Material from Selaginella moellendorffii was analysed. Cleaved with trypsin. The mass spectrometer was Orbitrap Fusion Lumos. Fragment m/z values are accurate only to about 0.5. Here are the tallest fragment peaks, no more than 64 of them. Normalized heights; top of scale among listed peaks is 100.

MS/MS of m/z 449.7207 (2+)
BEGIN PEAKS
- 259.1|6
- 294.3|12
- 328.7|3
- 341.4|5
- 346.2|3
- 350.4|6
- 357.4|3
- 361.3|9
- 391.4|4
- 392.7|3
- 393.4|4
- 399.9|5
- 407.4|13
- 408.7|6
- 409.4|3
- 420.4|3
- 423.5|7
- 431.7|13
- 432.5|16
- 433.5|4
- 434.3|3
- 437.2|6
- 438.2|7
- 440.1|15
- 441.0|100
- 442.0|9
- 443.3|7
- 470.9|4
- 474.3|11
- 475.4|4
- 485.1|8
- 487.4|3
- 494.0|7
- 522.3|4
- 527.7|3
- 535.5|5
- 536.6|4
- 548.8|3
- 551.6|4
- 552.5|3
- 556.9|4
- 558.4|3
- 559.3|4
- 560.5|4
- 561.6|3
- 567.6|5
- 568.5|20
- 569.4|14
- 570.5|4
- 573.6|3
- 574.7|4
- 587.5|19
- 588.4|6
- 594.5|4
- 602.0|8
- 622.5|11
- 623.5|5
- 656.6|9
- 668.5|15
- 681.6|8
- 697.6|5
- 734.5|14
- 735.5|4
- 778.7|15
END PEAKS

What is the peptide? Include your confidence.
EM[Oxidation]SQLFK
Match probability: 99%

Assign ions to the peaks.
259.1 (b2-H2O) | 294.3 (y2) | 346.2 (b3-H2O) | 407.4 (y3) | 441.0 (prec-H2O²⁺) | 474.3 (b4-H2O) | 475.4 (b4-H2O isotope) | 587.5 (b5-H2O) | 622.5 (y5) | 623.5 (y5 isotope) | 734.5 (b6-H2O) | 735.5 (b6-H2O isotope)

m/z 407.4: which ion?
Ion y3 is the peak at m/z 407.4: the last 3 residues (LFK), charge 1+.

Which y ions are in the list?
y2, y3 and y5.

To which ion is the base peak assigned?
m/z 441.0 is assigned as prec-H2O²⁺, that is, the whole peptide after loss of water.

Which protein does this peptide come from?
Aspartate aminotransferase (SELMODRAFT_83150, D8R1D2), residues 213 to 219; the same sequence is also encoded elsewhere (other genes: 1).